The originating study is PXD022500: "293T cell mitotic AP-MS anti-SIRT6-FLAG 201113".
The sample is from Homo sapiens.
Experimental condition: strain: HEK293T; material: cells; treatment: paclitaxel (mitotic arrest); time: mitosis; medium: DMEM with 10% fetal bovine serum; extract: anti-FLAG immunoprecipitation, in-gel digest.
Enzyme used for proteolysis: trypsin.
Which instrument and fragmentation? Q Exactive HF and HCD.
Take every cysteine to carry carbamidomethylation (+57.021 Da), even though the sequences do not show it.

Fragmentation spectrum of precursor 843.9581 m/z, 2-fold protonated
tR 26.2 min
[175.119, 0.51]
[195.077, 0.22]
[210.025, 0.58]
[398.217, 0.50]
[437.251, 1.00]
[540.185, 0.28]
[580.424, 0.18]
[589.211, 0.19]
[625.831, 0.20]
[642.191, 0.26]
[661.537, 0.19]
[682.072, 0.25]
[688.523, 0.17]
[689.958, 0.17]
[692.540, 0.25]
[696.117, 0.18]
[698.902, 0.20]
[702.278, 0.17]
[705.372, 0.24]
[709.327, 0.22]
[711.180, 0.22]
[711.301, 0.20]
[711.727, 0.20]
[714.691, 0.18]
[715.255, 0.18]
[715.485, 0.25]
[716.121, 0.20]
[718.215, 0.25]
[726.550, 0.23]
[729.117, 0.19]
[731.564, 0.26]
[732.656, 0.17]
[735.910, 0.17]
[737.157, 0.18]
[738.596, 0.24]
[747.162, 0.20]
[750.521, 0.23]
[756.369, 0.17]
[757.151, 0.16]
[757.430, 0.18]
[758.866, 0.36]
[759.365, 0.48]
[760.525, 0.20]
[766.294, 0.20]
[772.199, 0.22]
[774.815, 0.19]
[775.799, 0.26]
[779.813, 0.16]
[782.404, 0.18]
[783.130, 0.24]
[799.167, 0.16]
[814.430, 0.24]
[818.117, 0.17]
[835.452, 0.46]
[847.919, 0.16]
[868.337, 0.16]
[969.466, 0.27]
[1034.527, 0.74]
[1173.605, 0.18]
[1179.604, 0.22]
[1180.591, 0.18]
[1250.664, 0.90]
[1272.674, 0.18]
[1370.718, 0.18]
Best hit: LFHVRPVTQGDVYR (0.90)
Formula: C77H119N23O20; Mass error: +0.9 ppm; Protein match: Rho-associated protein kinase 1 (ROCK1, Q13464); Species: Homo sapiens; Neutral mass: 1685.902 Da; Order not shown by the fragments: L1-H3, V4-R5, P6-D11, V12-Y13
Fragment annotation: 437.251 [y3] | 1250.664 [b11] | 1034.527 [y9] | 175.119 [y1] | 398.217 [b3] | 705.372 [y12-NH3++] | 625.831 [b11++] | 1173.605 [y10-NH3] | 1272.674 [y11-NH3]